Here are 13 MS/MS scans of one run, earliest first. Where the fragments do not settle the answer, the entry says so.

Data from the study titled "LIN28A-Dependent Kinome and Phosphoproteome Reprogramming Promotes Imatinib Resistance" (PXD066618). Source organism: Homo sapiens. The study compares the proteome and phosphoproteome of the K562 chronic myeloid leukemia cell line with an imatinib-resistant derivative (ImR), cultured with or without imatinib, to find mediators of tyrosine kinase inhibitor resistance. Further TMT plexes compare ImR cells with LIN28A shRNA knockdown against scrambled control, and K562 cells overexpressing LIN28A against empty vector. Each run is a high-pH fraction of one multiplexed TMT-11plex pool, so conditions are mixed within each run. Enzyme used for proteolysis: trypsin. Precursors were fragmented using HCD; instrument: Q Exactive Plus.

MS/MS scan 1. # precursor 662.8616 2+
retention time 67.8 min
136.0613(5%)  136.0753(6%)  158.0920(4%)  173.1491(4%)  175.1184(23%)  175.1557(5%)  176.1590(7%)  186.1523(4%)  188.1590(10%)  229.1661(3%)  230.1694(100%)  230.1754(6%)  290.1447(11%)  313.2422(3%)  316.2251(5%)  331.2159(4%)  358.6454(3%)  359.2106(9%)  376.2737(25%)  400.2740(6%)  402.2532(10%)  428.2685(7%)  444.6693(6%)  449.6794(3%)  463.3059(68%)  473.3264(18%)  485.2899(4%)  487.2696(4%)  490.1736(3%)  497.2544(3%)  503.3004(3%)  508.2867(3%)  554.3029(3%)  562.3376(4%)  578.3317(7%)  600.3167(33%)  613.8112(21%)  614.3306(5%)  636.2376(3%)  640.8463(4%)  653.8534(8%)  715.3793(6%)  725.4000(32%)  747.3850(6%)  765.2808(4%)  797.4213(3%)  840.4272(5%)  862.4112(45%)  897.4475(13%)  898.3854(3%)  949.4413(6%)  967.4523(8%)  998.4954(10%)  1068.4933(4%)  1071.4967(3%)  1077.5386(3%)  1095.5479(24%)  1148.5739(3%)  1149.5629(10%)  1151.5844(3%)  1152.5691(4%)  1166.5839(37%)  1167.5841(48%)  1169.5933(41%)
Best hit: (tmt)-PTGDFDSK(tmt) (very strong, 99%)
Intensity explained: 48%; Measured neutral mass: 1323.709 Da; Order not fixed by the main ion series: none
Annotated peaks:
230.1694 intact tag
463.3059 y2
862.4112 b6
600.3167 b4
725.4000 y4
376.2737 y1
897.4475 y6
998.4954 y7
653.8534 prec-H2O^2
578.3317 y3
428.2685 b2
949.4413 b7
400.2740 a2
747.3850 b5
840.4272 y5
485.2899 b3

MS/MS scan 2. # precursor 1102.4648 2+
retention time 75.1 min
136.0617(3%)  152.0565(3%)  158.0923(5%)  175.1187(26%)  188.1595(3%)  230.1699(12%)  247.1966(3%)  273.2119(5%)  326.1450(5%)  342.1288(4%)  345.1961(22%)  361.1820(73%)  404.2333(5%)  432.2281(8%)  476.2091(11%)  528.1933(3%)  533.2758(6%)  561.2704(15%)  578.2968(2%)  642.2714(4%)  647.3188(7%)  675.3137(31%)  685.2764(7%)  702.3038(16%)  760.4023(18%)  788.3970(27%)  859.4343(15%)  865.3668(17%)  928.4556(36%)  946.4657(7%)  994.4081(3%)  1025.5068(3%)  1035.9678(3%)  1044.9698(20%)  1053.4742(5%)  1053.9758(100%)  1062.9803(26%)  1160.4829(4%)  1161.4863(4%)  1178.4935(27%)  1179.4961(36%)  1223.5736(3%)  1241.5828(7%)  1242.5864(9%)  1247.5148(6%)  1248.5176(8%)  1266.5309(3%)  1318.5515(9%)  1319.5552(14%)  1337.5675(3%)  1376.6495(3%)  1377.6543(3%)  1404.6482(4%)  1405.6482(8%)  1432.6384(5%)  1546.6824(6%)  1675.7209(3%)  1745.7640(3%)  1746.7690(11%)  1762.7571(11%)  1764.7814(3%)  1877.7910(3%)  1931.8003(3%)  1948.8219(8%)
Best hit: (tmt)-DSENLASPSEY(ph)PEN(deam)GER (moderate, 75%)
Measured neutral mass: 2202.915 Da
Annotated peaks:
361.1820 y3
928.4556 b7-H2O
675.3137 b4
788.3970 b5
175.1187 y1
345.1961 b1
760.4023 a5
702.3038 y6
859.4343 b6
561.2704 b3
230.1699 intact tag
476.2091 y4
1242.5864 b10-H2O+i
432.2281 b2
647.3188 a4
685.2764 y6-NH3
946.4657 b7
1241.5828 b10-H2O
533.2758 a3
404.2333 a2
1053.4742 prec-H3PO4^2
158.0923 y1-NH3
342.1288 int(PEN(deam))
528.1933 int(PEN(deam)GE)
1025.5068 b8-H2O

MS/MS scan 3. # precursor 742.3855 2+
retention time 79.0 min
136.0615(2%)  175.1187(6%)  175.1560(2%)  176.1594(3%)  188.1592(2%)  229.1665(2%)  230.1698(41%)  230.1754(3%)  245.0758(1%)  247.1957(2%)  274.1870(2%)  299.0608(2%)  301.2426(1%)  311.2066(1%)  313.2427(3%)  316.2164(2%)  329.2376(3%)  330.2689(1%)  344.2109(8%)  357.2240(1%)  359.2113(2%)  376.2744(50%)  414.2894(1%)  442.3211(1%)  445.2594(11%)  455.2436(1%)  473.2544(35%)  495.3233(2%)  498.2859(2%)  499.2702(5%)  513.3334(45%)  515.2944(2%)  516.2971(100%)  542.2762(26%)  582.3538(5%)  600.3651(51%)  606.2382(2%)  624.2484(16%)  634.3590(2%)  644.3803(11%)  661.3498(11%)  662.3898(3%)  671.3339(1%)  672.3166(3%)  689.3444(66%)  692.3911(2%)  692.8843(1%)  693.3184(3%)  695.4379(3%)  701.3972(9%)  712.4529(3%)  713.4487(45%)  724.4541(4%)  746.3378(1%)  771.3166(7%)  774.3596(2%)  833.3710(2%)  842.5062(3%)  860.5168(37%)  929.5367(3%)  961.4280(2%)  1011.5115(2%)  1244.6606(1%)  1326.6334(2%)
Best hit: (tmt)-NEC(triox)FLSHK(tmt) (strong, 90%)
Intensity explained: 54%; Measured neutral mass: 1482.756 Da; Order not fixed by the main ion series: none
Annotated peaks:
600.3651 y3
376.2744 y1
513.3334 y2
713.4487 y4
230.1698 intact tag
860.5168 y5
473.2544 b2
624.2484 b3
445.2594 a2
344.2109 b1
771.3166 b4
582.3538 y3-H2O
695.4379 y4-H2O
842.5062 y5-H2O
495.3233 y2-H2O
606.2382 b3-H2O
316.2164 a1
1011.5115 y6
455.2436 b2-H2O
357.2240 y4^2

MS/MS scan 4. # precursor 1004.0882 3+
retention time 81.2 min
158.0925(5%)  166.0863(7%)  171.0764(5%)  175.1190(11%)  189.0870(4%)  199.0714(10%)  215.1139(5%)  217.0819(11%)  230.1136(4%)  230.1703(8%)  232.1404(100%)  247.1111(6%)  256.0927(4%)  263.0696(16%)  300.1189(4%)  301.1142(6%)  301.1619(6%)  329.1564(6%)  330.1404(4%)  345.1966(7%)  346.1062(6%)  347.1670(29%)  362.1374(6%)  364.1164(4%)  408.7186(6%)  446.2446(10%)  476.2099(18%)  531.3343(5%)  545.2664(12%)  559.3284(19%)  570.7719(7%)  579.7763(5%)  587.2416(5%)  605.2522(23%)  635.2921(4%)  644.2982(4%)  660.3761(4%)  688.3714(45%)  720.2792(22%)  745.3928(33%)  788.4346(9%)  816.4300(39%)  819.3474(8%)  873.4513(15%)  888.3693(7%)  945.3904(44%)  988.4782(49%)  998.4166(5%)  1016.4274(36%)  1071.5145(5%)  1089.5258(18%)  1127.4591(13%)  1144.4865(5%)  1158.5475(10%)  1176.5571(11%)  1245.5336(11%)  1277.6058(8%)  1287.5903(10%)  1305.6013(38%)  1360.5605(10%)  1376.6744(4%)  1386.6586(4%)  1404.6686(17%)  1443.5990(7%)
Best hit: (tmt)-DTLEGAGDTSEVM(ox)DT(ph)QAGSVDEEN(deam)GR as its M+1 isotope (strong, 90%)
Intensity explained: 89%; Measured neutral mass: 3009.243 Da (M+1 peak); Order not fixed by the main ion series: M13-S19
Annotated peaks:
232.1404 y2
988.4782 b8
688.3714 b4
945.3904 y9-H2O
816.4300 b6
1305.6013 b11
1016.4274 y10-H2O
745.3928 b5
347.1670 y3
605.2522 y5
720.2792 y6
559.3284 b3
1089.5258 b9
476.2099 y4
1404.6686 b12
263.0696 int(M(ox)D)
873.4513 b7
1176.5571 b10
175.1190 y1
217.0819 int(DT)
1245.5336 y12-H3PO4
446.2446 b2
199.0714 int(DT-H2O)
1287.5903 b11-H2O
1360.5605 y13-H3PO4
1158.5475 b10-H2O
788.4346 a6
819.3474 y7
230.1703 intact tag
1277.6058 a11
888.3693 y8-H2O
345.1966 b1
247.1111 int(VM(ox))
329.1564 y3-H2O
362.1374 int(VM(ox)D)
301.1142 int(GAGD)
1071.5145 b9-H2O
587.2416 y5-H2O
158.0925 y1-NH3
1144.4865 y11-H2O
531.3343 a3
215.1139 y2-NH3
171.0764 int(TS-H2O)
330.1404 y3-NH3
1386.6586 b12-H2O
189.0870 int(TS)
660.3761 a4
1376.6744 a12

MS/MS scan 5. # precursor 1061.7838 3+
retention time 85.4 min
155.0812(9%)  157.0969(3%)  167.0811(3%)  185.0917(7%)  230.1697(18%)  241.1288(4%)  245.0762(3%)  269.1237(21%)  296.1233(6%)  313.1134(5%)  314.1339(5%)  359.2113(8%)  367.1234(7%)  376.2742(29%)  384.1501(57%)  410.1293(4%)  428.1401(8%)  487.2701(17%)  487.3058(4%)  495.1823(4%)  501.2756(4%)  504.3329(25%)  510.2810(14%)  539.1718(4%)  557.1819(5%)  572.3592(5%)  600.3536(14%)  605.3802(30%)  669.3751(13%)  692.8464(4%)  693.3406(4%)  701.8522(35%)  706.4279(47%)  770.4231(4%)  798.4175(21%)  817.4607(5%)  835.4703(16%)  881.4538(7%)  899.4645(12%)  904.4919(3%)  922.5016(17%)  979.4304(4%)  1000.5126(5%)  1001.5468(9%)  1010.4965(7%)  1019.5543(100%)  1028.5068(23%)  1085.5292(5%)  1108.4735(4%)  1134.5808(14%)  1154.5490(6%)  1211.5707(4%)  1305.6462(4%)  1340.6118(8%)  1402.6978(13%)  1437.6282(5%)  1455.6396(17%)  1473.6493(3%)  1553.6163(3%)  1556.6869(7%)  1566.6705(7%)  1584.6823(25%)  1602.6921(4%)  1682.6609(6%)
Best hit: (tmt)-EQLS(ph)ETEGS(ph)GEDEPGNDPSETTQK(tmt) as its M+1 isotope (strong, 95%)
Intensity explained: 82%; Measured neutral mass: 3182.330 Da (M+1 peak); Order not fixed by the main ion series: S4-E13, G15-N16
Annotated peaks:
1019.5543 y7
384.1501 int(PGND)
706.4279 y4
701.8522 y11^2
605.3802 y3
376.2742 y1
504.3329 y2
1028.5068 b7-H3PO4
798.4175 b5-H3PO4
269.1237 int(PGN)
230.1697 intact tag
922.5016 y6
487.2701 b2
835.4703 y5
510.2810 y7^2
1134.5808 y8
600.3536 b3
669.3751 b4-H3PO4
1402.6978 y11
899.4645 b6-H3PO4
155.0812 int(PG)
1001.5468 y7-H2O
359.2113 b1
185.0917 int(PS)
1682.6609 b13-H3PO4
296.1233 int(PSE-H2O)
314.1339 int(PSE)
572.3592 a3
817.4607 y5-H2O
1085.5292 b8-H3PO4
1305.6462 y10
693.3406 y11-NH3^2
487.3058 y2-NH3
501.2756 y7-H2O^2
1108.4735 b7-H2O
979.4304 b6-H2O
692.8464 y11-H2O^2
410.1293 int(LS(ph)E)
245.0762 int(ED)
167.0811 int(PS-H2O)
904.4919 y6-H2O
157.0969 int(PS-CO)
1553.6163 b12-H3PO4

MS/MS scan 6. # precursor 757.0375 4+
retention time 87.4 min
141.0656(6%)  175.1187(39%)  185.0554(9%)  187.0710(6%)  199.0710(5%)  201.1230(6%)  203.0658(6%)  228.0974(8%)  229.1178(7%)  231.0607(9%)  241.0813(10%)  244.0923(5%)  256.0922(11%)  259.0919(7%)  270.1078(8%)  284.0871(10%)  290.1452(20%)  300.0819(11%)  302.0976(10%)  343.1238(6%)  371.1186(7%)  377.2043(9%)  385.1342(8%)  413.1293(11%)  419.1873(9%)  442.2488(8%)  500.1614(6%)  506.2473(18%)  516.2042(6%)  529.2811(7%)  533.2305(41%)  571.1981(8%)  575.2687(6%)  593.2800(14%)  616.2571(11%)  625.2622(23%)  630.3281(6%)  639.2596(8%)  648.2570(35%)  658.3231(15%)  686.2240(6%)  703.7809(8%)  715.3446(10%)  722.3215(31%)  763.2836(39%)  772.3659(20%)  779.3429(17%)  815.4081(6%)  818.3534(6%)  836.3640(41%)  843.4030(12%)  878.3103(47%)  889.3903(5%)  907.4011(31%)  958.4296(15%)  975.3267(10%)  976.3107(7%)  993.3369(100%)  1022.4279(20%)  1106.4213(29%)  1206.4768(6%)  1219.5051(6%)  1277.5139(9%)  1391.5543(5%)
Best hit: (tmt)-M(ox)ESEGGADDS(ph)AEEGDLLDDDDNEDR as its M+1 isotope (very strong, 99%)
Intensity explained: 81%; Measured neutral mass: 3024.121 Da (M+1 peak); Order not fixed by the main ion series: D9-E13, G14-D15
Annotated peaks:
993.3369 y8
878.3103 y7
533.2305 y4
836.3640 b6
175.1187 y1
763.2836 y6
648.2570 y5
907.4011 b7
722.3215 b4
1106.4213 y9
1022.4279 b8
290.1452 y2
772.3659 b6-CH4SO
506.2473 b2
779.3429 b5
658.3231 b4-CH4SO
958.4296 b8-CH4SO
593.2800 b3
843.4030 b7-CH4SO
975.3267 y8-H2O
715.3446 b5-CH4SO
302.0976 int(ADD)
241.0813 int(EE-H2O)
231.0607 int(DD)
419.1873 y3
377.2043 b1
1277.5139 b11-H3PO4
442.2488 b2-CH4SO
529.2811 b3-CH4SO
976.3107 y8-NH3
229.1178 int(DL)
259.0919 int(EE)
1206.4768 b10-H3PO4
187.0710 int(EG)
516.2042 y4-NH3
1219.5051 y10
203.0658 int(DD-CO)
575.2687 b3-H2O
201.1230 int(DL-CO)
818.3534 b6-H2O
1391.5543 y12
244.0923 int(NE)
889.3903 b7-H2O

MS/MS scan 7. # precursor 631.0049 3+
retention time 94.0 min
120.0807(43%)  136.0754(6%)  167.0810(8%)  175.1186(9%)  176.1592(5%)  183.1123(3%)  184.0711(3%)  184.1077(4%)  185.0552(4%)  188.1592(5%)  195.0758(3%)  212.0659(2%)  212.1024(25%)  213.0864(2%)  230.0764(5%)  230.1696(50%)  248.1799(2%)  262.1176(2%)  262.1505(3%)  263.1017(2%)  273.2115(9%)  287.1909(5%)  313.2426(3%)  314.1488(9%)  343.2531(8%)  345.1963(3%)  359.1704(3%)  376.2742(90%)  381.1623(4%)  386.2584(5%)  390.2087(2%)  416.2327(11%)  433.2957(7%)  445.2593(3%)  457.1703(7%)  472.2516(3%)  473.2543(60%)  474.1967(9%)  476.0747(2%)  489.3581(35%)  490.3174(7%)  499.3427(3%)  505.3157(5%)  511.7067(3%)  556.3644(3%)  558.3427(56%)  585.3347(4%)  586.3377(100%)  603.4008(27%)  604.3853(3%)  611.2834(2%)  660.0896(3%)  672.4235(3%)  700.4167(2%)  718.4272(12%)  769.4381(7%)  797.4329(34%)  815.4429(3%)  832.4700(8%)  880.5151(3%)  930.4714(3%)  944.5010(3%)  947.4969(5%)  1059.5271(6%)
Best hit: (tmt)-GEGLPNFDNN(deam)NIK(tmt) (moderate, 65%); else (tmt)-GEGLPNFDNNN(deam)IK(tmt) (very weak, 30%)
Too few site-determining ions to place the modification firmly.
Measured neutral mass: 1889.993 Da
Annotated peaks (top candidate):
586.3377 b4
376.2742 y1
473.2543 b3
558.3427 a4
230.1696 intact tag
120.0807 imm(F)
489.3581 y2
797.4329 b6
603.4008 y3
212.1024 int(PN)
718.4272 y4
416.2327 b2
474.1967 int(PNFD)
832.4700 y5
769.4381 a6
1059.5271 b8
947.4969 y6
230.0764 int(DN)
287.1909 b1
184.1077 int(PN-CO)
445.2593 a3
359.1704 int(PNF)
815.4429 y5-NH3
930.4714 y6-NH3
472.2516 int(LPNF)
944.5010 b7
262.1176 int(NF)
263.1017 int(FD)
700.4167 y4-H2O

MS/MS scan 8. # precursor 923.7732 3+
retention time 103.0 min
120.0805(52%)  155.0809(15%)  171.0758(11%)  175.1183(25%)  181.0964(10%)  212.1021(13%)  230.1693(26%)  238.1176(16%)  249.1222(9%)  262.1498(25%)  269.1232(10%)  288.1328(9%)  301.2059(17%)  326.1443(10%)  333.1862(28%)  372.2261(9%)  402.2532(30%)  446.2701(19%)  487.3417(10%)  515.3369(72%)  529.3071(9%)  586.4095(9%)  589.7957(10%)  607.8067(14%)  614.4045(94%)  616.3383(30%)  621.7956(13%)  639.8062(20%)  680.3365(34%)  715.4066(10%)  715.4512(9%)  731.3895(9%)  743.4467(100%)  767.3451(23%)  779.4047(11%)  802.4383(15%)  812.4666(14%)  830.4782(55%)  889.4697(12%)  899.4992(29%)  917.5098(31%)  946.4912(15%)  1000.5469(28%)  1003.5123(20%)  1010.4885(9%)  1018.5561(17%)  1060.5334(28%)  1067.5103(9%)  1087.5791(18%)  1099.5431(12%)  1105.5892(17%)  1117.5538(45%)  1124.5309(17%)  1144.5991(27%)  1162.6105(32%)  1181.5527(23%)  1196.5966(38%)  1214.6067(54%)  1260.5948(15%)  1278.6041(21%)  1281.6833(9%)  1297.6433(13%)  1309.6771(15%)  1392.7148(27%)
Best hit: (tmt)-ATLVESSTSGFT(ph)PGGGGSSVSM(ox)IASR as its M+1 isotope (very strong, 99%)
Intensity explained: 88%; Measured neutral mass: 2768.298 Da (M+1 peak); Order not fixed by the main ion series: G17-S19, S21-M22
Annotated peaks:
743.4467 b5
614.4045 b4
515.3369 b3
830.4782 b6
1214.6067 y14-CH4SO
120.0805 imm(F)
1117.5538 y13-CH4SO
680.3365 y6
1162.6105 b10
917.5098 b7
402.2532 b2
616.3383 y6-CH4SO
899.4992 b7-H2O
1060.5334 y12-CH4SO
333.1862 y3
1000.5469 b8-H2O
1392.7148 b12-H3PO4
1144.5991 b10-H2O
230.1693 intact tag
175.1183 y1
262.1498 y2
1181.5527 y13
1278.6041 y14
1003.5123 y11-CH4SO
639.8062 y14^2
446.2701 y4
1087.5791 b9-H2O
1018.5561 b8
1105.5892 b9
1124.5309 y12
301.2059 b1
802.4383 y8-CH4SO
946.4912 y10-CH4SO
1260.5948 y14-H2O
155.0809 int(PG)
1309.6771 b11
607.8067 y14-CH4SO^2
812.4666 b6-H2O
212.1021 int(PGG)
889.4697 y9-CH4SO
779.4047 y7
715.4066 y7-CH4SO
487.3417 a3
326.1443 int(PGGGG)
269.1232 int(PGGG)
1281.6833 a11
1067.5103 y11
586.4095 a4
529.3071 y5-CH4SO
715.4512 a5
1010.4885 y10

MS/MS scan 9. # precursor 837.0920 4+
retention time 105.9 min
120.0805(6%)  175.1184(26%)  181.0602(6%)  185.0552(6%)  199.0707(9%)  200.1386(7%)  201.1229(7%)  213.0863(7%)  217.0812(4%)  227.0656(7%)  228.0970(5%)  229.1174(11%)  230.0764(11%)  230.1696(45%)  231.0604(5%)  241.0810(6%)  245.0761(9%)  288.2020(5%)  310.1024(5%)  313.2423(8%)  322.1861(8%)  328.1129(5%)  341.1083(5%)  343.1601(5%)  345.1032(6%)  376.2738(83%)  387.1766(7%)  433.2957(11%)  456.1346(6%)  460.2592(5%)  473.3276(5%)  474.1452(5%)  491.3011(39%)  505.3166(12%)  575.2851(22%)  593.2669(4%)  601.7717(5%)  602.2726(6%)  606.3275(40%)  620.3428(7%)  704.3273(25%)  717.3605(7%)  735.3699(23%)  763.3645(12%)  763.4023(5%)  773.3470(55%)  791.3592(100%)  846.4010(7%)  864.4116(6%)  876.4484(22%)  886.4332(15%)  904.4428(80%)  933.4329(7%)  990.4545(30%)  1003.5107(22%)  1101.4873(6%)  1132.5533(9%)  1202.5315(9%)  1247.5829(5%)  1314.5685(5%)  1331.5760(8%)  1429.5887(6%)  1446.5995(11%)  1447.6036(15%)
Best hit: (tmt)-TEDESLVEN(deam)NDNIDET(ph)EGS(ph)EEDDK(tmt) (weak, 50%); else (tmt)-TEDESLVENNDNIDET(ph)EGS(ph)EEDDK(tmt) as its M+1 isotope (very weak, 25%); else (tmt)-TEDESLVENN(deam)DNIDET(ph)EGS(ph)EEDDK(tmt) (very weak, 5%); else (tmt)-TEDESLVENNDN(deam)IDET(ph)EGS(ph)EEDDK(tmt) (very weak, 5%)
The 1 Da shift has two readings: isotope or deamidation.
Measured neutral mass: 3344.339 Da
Annotated peaks (top candidate):
791.3592 b5
376.2738 y1
904.4428 b6
773.3470 b5-H2O
230.1696 intact tag
606.3275 y3
491.3011 y2
990.4545 y7-H3PO4
704.3273 b4
735.3699 y4
1003.5107 b7
876.4484 a6
575.2851 b3
886.4332 b6-H2O
763.3645 a5
230.0764 int(N(deam)N)
229.1174 int(VE)
245.0761 int(ED)
1132.5533 b8
199.0707 int(ES-H2O)
227.0656 int(ED-H2O)
846.4010 y5-H2O
201.1229 int(SL)
717.3605 y4-H2O
933.4329 y6-H3PO4
345.1032 int(N(deam)ND)
864.4116 y5
231.0604 int(DD)
460.2592 b2
343.1601 int(DNI)
1247.5829 b9
474.1452 int(EN(deam)ND)
217.0812 int(ES)

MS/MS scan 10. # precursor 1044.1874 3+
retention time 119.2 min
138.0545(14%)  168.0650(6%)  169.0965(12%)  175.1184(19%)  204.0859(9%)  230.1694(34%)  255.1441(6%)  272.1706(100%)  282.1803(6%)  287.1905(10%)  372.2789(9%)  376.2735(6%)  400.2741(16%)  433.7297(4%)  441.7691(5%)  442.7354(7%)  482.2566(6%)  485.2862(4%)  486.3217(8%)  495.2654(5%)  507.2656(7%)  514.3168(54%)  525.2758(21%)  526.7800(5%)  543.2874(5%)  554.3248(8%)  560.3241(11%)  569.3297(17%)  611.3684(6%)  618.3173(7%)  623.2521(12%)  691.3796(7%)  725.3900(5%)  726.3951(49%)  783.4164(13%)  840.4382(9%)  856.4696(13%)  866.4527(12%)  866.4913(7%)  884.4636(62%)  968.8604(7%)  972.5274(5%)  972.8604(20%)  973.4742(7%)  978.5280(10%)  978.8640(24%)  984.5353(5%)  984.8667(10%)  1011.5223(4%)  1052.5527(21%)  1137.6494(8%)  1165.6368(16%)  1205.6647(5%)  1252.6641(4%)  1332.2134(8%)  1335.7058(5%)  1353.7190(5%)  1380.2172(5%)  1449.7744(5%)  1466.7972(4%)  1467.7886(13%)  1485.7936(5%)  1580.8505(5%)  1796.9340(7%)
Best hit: (tmt)-GLNPDGTPALSTLGGFS(ph)PASK(tmt)PSS(ph)PR as its M+1 isotope (strong, 90%); else (tmt)-GLNPDGTPALSTLGGFS(ph)PASK(tmt)PS(ph)SPR as its M+1 isotope (very weak, 5%)
Too few site-determining ions to place the modification firmly.
Intensity explained: 71%; Measured neutral mass: 3129.540 Da (M+1 peak); Order not fixed by the main ion series: P8-A9, F16-S17, P18-K21, P22-S24
Annotated peaks (top candidate):
272.1706 y2
884.4636 b7
514.3168 b3
726.3951 b5
230.1694 intact tag
1052.5527 b9
525.2758 y5-H3PO4
175.1184 y1
569.3297 y9-H3PO4^2
400.2741 b2
1165.6368 b10
783.4164 b6
856.4696 a7
1467.7886 b13+i
169.0965 int(PA)
866.4527 b7-H2O
623.2521 y5
287.1905 b1
372.2789 a2
486.3217 a3
1137.6494 y9-H3PO4
1796.9340 b17-H3PO4
618.3173 y9^2
611.3684 b4
282.1803 int(PAL)
255.1441 y2-NH3
1353.7190 b12
1580.8505 b15
441.7691 y6-H3PO4^2
1449.7744 b13-NH3
1335.7058 b12-H2O
485.2862 y7-H3PO4^2
1252.6641 b11
1466.7972 b13

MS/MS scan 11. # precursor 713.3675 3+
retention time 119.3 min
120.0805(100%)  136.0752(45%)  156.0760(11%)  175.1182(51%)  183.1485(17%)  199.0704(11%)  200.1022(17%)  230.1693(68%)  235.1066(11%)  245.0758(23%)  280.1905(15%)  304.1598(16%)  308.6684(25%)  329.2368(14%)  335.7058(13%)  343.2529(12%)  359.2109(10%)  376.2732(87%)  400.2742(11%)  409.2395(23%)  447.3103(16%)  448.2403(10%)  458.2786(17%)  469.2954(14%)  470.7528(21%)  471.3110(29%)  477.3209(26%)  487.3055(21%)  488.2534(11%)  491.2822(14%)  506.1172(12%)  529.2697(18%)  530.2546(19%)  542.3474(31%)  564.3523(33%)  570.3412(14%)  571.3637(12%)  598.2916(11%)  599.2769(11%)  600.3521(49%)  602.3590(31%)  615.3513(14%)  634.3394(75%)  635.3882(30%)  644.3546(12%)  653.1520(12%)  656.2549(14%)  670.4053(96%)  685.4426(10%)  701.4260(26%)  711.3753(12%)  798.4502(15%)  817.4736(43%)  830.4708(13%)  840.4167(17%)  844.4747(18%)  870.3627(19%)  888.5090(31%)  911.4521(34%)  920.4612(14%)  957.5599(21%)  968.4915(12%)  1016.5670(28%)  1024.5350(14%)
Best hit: (tmt)-IQAQFAQLAQ(deam)LS(ph)PQER (strong, 85%); else (tmt)-IQAQFAQLAQLS(ph)PQ(deam)ER (very weak, 5%)
Intensity explained: 39%; Measured neutral mass: 2137.081 Da; Order not fixed by the main ion series: L8-S12, P13-Q14
Annotated peaks (top candidate):
120.0805 imm(F)
670.4053 b4
230.1693 intact tag
175.1182 y1
817.4736 b5
911.4521 y8-H3PO4
542.3474 b3
888.5090 b6
471.3110 b2
1016.5670 b7
529.2697 y4
840.4167 y7-H3PO4
304.1598 y2
1024.5350 y9-H3PO4
711.3753 y6-H3PO4
343.2529 b1
599.2769 y15^3
598.2916 y5-H3PO4

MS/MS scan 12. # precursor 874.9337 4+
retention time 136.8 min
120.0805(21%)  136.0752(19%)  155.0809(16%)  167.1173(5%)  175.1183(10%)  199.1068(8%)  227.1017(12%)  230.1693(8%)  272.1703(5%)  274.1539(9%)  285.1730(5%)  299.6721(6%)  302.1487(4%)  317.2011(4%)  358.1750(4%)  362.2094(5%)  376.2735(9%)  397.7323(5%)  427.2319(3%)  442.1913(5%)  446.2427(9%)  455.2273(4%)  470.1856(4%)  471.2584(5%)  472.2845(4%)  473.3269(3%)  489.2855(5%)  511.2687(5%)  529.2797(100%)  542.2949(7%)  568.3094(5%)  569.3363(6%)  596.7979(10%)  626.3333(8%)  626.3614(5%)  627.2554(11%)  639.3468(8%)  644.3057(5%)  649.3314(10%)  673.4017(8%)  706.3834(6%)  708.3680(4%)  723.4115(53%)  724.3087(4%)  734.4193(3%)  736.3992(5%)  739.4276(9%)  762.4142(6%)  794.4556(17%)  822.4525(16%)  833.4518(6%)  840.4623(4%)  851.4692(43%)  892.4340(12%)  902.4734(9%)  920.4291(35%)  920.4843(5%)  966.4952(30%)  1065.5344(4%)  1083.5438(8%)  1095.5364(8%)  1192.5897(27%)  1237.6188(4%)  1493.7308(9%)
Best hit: (tmt)-SETPPVPPPPPY(ph)LASYPGFPEN(deam)GAPGPPISR as its M+1 isotope (strong, 90%)
Intensity explained: 68%; Measured neutral mass: 3495.706 Da (M+1 peak); Order not fixed by the main ion series: T3-V6, P7-Y16, P17-F19, P28-S30
Annotated peaks:
529.2797 b3-H2O
723.4115 y7
851.4692 y9
966.4952 y10
1192.5897 y12
120.0805 imm(F)
136.0752 imm(Y)
794.4556 y8
822.4525 b6-H2O
155.0809 int(PG)
227.1017 int(PE)
175.1183 y1
596.7979 y12^2
446.2427 b2
1493.7308 y15
230.1693 intact tag
626.3333 b4-H2O
199.1068 int(TP)
1095.5364 y11
706.3834 y7-NH3
833.4518 y9-H2O
569.3363 y5
285.1730 y5^2
626.3614 y6
397.7323 y8^2
362.2094 y7^2
470.1856 int(PEN(deam)GA)
302.1487 int(PGF)
840.4623 b6
472.2845 y4
317.2011 b1

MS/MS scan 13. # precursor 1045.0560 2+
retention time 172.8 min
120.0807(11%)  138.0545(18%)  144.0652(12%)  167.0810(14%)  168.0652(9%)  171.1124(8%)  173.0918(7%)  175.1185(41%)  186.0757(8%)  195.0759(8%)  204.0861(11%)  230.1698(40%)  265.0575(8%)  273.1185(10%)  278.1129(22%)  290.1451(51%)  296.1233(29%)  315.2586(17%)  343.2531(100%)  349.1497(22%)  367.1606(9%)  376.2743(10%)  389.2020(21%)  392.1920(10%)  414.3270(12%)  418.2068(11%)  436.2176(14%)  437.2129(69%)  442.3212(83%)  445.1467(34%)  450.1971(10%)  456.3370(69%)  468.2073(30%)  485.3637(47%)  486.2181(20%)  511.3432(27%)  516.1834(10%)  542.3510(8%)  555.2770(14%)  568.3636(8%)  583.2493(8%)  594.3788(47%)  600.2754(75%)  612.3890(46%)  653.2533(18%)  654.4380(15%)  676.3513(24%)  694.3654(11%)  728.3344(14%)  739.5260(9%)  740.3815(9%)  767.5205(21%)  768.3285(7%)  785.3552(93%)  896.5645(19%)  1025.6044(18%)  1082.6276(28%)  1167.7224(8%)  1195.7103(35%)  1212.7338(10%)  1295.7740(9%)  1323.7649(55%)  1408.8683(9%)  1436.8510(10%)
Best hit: (tmt)-IIPTLEEGLQLPS(ph)PTAT (very strong, 99%)
Intensity explained: 33%; Measured neutral mass: 2088.097 Da; Order not fixed by the main ion series: P3-T4, P12-S13, P14-T17
Annotated peaks:
343.2531 b1
456.3370 b2
1323.7649 b10
230.1698 intact tag
1195.7103 b9
1082.6276 b8
389.2020 y4
767.5205 b5
896.5645 b6
653.2533 y6
1025.6044 b7
315.2586 a1
654.4380 b4
555.2770 y6-H3PO4
1436.8510 b11
1295.7740 a10
739.5260 a5
1167.7224 a9
173.0918 y2-H2O